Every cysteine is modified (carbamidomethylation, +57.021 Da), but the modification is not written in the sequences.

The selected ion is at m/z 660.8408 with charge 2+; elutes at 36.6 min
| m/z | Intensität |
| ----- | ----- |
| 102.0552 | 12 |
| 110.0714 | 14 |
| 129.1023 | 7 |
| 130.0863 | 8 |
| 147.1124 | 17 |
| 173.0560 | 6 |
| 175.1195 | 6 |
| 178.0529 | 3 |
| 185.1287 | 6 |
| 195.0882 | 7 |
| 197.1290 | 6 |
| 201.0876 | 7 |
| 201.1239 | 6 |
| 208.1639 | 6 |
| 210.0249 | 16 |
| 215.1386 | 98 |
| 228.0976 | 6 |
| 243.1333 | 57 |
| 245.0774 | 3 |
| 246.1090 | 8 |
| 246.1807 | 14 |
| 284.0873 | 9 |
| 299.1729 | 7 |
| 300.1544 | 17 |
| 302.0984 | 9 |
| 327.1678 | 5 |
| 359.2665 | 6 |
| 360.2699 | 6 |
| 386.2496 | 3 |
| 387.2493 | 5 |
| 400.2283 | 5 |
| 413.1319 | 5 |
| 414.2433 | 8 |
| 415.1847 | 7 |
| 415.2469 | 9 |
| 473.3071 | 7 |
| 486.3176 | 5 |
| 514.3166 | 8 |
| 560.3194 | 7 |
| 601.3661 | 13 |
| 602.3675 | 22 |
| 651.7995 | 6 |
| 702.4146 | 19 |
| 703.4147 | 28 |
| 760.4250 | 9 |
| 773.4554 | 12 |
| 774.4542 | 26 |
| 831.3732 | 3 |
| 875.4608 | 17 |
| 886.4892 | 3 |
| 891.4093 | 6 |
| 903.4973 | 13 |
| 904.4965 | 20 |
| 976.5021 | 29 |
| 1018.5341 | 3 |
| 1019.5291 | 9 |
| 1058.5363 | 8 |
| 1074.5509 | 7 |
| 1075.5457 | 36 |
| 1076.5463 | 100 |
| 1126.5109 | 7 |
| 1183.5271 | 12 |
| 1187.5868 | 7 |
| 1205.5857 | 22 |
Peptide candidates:
#1 SGTVTDVTSVAQR, 0.90
PTMs: none; Chemical formula: C53H93N17O22; Calculated monoisotopic mass: 1319.6681 Da; Precursor mass error: -0.8 ppm; Cleavages seen: 6 of 12; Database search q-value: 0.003; From protein: Trk system potassium uptake protein TrkA (RAM_13275, A0A9R0U835); Residues: 203-215; Measured neutral mass: 1319.667 Da
Fragment annotation:
175.1195  y1
560.3194  y5
760.4250  y7
875.4608  y8
976.5021  y9
246.1090  b3
1058.5363  y10-NH3
228.0976  b3-H2O
327.1678  b4-H2O

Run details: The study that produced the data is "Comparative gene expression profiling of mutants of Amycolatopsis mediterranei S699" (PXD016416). Sample organism: Amycolatopsis mediterranei S699. Sample details: material: cells. The proteins were cleaved with trypsin. Instrument used: Q Exactive.